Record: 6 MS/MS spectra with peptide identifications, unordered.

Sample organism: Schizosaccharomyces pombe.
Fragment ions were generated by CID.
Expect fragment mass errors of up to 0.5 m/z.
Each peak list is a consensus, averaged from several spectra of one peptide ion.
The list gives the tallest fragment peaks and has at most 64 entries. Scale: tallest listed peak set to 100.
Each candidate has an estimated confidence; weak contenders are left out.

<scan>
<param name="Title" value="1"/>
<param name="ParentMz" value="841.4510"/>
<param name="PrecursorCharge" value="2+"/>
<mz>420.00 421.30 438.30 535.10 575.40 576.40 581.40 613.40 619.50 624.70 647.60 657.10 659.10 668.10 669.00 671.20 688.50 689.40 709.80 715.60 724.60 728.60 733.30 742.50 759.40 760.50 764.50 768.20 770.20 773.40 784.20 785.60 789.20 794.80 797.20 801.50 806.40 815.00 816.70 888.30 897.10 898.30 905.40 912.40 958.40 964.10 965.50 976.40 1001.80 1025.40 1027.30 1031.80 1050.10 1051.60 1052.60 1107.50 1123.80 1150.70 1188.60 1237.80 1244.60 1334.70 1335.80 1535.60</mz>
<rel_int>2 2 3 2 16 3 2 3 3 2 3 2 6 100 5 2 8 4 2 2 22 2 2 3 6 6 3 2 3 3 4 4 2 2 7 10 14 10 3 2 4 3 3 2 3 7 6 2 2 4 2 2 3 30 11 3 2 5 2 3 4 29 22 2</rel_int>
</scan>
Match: SFLPSVSYLIHQYK, very high, 99%
Annotated peaks: 668.10 = y11^2+; 1051.60 = y8; 1334.70 = y11; 724.60 = y12^2+; 1335.80 = y11 isotope; 575.40 = y4; 1052.60 = y8 isotope; 801.50 = y6; 688.50 = y5; 1150.70 = y9; 1244.60 = b11; 689.40 = y5 isotope; 619.50 = y10^2+; 438.30 = y3; 613.40 = b6-H2O; 576.40 = y4 isotope; 1237.80 = y10; 1107.50 = b10

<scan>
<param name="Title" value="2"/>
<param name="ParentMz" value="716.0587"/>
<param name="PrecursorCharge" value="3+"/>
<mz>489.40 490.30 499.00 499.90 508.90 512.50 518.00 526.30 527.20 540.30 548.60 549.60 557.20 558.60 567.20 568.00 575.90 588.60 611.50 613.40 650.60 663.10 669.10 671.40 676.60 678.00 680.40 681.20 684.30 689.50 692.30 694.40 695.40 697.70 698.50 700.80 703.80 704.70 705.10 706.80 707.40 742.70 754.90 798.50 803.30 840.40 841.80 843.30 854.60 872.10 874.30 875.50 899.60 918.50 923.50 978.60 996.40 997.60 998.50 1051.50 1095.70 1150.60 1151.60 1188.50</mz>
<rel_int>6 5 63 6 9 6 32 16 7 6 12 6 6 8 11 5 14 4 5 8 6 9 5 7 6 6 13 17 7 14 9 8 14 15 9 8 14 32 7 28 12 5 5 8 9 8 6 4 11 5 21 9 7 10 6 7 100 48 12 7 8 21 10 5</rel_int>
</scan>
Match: NPVKPQSSNVVPGTSHIGSIK, high, 90%
Annotated peaks: 996.40 = y10; 499.00 = y10^2+; 997.60 = y10 isotope; 1150.60 = b11; 526.30 = b10^2+; 703.80 = b14^2+; 689.50 = y14-H2O^2+; 575.90 = b11^2+; 548.60 = y11^2+; 854.60 = y17^2+; 1151.60 = b11 isotope; 918.50 = y18^2+; 694.40 = b14-H2O^2+; 1095.70 = y11; 899.60 = y9; 1051.50 = b10; 872.10 = b17^2+

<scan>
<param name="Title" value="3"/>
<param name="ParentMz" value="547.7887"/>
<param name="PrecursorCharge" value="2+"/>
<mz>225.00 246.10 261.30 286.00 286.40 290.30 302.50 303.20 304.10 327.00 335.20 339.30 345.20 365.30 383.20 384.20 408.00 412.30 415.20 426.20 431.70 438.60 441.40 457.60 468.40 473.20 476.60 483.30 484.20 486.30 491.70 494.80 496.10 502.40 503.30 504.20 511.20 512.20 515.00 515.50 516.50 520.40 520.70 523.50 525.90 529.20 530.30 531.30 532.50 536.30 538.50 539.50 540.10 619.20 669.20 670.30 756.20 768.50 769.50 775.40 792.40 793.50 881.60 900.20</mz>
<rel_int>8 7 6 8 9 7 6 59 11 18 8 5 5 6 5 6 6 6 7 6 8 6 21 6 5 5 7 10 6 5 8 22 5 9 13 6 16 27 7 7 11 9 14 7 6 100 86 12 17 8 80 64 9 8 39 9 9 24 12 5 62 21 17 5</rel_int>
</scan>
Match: NVLVHNDQR, very high, 99%
Annotated peaks: 538.50 = parent-H2O^2+; 792.40 = b7; 303.20 = y2; 669.20 = y5; 768.50 = y6; 441.40 = y7^2+; 793.50 = b7 isotope; 881.60 = y7; 532.50 = y4; 769.50 = y6 isotope; 670.30 = y5 isotope; 335.20 = y5^2+; 426.20 = b4; 775.40 = b7-NH3

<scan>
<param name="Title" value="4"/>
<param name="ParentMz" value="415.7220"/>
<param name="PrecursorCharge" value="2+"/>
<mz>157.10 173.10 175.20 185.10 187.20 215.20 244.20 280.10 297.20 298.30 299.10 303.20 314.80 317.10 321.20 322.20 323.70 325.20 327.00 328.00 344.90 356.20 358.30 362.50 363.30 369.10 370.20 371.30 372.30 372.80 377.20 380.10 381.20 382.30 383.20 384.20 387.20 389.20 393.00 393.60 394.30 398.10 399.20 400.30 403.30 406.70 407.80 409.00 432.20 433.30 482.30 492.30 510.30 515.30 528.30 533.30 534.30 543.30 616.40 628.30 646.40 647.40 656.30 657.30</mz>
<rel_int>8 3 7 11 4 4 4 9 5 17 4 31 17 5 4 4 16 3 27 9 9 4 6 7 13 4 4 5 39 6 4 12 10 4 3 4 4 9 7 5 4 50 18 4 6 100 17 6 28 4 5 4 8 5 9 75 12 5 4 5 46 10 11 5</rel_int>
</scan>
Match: SPLTEQR, very high, 99%
Annotated peaks: 406.70 = parent-H2O^2+; 533.30 = y4; 646.40 = y5; 372.30 = y6^2+; 303.20 = y2; 432.20 = y3; 298.30 = b3; 323.70 = y5^2+; 534.30 = y4 isotope; 185.10 = b2; 656.30 = b6; 647.40 = y5 isotope; 280.10 = b3-H2O; 528.30 = b5; 157.10 = a2 or y1-H2O; 510.30 = b5-H2O; 175.20 = y1; 657.30 = b6 isotope; 515.30 = y4-H2O; 433.30 = y3 isotope

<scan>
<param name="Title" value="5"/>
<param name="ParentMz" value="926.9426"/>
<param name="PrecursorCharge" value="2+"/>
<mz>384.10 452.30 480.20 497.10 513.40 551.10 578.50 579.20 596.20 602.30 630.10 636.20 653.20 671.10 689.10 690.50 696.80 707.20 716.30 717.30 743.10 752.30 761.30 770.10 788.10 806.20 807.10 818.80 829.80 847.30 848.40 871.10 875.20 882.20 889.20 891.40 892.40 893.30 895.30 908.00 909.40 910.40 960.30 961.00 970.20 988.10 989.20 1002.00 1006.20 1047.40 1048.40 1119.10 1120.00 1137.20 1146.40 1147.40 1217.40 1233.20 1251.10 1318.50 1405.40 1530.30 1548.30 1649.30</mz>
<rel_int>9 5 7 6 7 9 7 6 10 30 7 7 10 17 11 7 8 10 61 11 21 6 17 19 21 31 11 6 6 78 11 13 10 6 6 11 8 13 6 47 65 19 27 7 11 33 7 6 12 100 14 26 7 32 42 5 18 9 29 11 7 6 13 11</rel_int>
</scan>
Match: SEC[Carbamidomethyl]ASTAVSIMNPSLTGK, very high, 99%
Annotated peaks: 1047.40 = y10; 847.30 = y8; 716.30 = y7; 1146.40 = y11; 988.10 = b10-H2O; 1137.20 = b11; 806.20 = b8; 602.30 = y6; 1251.10 = b12; 960.30 = y9; 788.10 = b8-H2O; 1217.40 = y12; 1048.40 = y10 isotope; 893.30 = b9; 1548.30 = b15; 1006.20 = b10; 807.10 = b8 isotope; 848.40 = y8 isotope; 717.30 = y7 isotope; 689.10 = b7-H2O; 1318.50 = y13; 1649.30 = b16; 707.20 = b7; 875.20 = b9-H2O; 1233.20 = b12-H2O; 989.20 = b10-H2O isotope; 1405.40 = y14; 636.20 = b6; 818.80 = y16^2+; 1530.30 = b15-H2O; 1147.40 = y11 isotope

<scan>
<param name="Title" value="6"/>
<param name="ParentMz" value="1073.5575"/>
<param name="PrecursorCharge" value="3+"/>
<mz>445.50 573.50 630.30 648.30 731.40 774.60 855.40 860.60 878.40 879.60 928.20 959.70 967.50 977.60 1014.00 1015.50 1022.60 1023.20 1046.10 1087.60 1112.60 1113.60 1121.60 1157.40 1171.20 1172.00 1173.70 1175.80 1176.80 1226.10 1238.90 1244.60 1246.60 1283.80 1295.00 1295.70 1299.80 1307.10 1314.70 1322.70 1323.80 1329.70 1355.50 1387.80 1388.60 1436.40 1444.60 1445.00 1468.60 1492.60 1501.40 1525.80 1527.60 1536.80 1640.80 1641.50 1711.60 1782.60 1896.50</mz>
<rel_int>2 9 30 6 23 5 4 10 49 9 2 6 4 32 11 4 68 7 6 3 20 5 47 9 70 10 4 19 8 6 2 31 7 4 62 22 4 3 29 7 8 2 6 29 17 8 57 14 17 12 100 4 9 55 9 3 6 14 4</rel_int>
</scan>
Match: LVVDATQQQENELGDAANFVVVFTGELLAK, very high, 99%
Annotated peaks: 1501.40 = b28^2+; 1171.20 = b22^2+; 1022.60 = b19^2+; 1295.00 = b24^2+; 1444.60 = b27^2+; 1536.80 = b29^2+; 878.40 = y8; 1121.60 = b21^2+; 977.60 = y9; 1244.60 = b23^2+; 630.30 = y6; 1387.80 = y26-H2O^2+ or b26^2+; 1314.70 = b25-H2O^2+; 731.40 = y7; 1112.60 = b10; 1175.80 = y11; 1468.60 = b13; 1782.60 = b17; 1492.60 = b28-H2O^2+ or b28-NH3^2+; 860.60 = y8-H2O; 879.60 = y8 isotope; 1527.60 = b29-H2O^2+; 573.50 = y5; 1640.80 = b15; 1176.80 = y11 isotope; 1323.80 = b25^2+; 1322.70 = y12; 1246.60 = y23^2+; 1711.60 = b16; 1355.50 = b12; 1113.60 = b10 isotope; 1173.70 = y22-H2O^2+; 1525.80 = b14; 855.40 = b8